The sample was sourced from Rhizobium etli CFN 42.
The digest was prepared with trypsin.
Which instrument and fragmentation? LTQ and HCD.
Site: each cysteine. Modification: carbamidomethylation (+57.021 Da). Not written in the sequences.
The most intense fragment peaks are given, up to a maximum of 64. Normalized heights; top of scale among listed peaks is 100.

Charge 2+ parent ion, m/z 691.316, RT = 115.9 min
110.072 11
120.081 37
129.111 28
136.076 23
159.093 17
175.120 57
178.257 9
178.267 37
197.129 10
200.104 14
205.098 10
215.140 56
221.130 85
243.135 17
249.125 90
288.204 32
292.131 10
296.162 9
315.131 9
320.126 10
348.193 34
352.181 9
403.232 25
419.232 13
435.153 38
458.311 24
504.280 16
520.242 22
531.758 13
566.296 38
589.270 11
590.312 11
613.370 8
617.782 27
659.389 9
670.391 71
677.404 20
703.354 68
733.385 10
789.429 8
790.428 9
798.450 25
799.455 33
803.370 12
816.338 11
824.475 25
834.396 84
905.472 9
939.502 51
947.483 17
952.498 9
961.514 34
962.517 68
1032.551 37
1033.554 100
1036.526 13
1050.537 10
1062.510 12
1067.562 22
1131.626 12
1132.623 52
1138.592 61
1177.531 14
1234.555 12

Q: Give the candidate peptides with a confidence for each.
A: FGDDIMHYVER (almost certain, 99%)

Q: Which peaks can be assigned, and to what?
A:
- imm. H, 110.07
- imm. F, 120.08
- imm. Y, 136.08
- y1, 175.12
- b2, 205.10
- a3, 292.13
- b3, 320.13
- y5^2, 352.18
- y3, 403.23
- b4, 435.15
- y8^2, 531.76
- y4, 566.30
- y9^2, 589.27
- y10^2, 617.78
- y5, 703.35
- b7, 816.34
- y6, 834.40
- y7, 947.48
- y8, 1062.51
- y9, 1177.53
- y10, 1234.56

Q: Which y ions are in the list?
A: y1, y3, y4, y5, y6, y7, y8, y9 and y10.